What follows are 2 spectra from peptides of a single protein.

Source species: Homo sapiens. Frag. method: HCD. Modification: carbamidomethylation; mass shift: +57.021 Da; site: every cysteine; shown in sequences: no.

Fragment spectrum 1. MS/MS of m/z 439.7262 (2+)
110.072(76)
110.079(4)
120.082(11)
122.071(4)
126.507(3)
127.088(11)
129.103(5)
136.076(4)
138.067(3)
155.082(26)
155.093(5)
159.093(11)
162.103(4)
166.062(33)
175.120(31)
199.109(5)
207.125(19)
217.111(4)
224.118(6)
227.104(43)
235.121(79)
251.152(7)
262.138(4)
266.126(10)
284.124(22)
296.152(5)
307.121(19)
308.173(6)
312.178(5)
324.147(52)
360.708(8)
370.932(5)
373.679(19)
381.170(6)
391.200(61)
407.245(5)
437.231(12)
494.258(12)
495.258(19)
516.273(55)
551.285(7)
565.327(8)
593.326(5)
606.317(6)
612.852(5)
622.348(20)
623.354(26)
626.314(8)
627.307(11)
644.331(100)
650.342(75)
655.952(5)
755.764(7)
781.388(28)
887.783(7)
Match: PHQGFHR 0.98
What each peak is: [(110.07, "imm(H)"), (120.08, "imm(F)"), (175.12, "y1"), (207.13, "a2"), (217.11, "b2-H2O"), (235.12, "b2"), (266.13, "int HQ"), (312.18, "y2"), (391.20, "y6^2"), (516.27, "y4"), (627.31, "y5-NH3"), (644.33, "y5"), (781.39, "y6")]

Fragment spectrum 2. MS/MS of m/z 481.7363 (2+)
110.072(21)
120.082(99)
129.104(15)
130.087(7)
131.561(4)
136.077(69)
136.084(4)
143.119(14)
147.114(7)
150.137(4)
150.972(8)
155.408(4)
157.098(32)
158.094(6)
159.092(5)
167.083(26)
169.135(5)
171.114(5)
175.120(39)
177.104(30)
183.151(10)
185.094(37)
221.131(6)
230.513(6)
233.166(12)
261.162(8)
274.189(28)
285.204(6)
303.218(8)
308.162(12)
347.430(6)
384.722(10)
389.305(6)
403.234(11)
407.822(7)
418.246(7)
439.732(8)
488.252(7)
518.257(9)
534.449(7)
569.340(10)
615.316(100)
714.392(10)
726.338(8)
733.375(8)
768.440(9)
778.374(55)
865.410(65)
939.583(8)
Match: PSYPDEVR 0.99
What each peak is: [(136.08, "imm(Y)"), (157.10, "a2"), (158.09, "y1-NH3"), (167.08, "b2-H2O"), (175.12, "y1"), (185.09, "b2"), (274.19, "y2"), (308.16, "y5^2"), (403.23, "y3"), (518.26, "y4"), (615.32, "y5"), (778.37, "y6"), (865.41, "y7")]

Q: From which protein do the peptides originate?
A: Arylsulfatase A (ARSA, P15289).

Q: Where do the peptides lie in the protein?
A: PHQGFHR (137-143), PSYPDEVR (377-384).

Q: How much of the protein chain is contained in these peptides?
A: 15 of 507 residues (3%).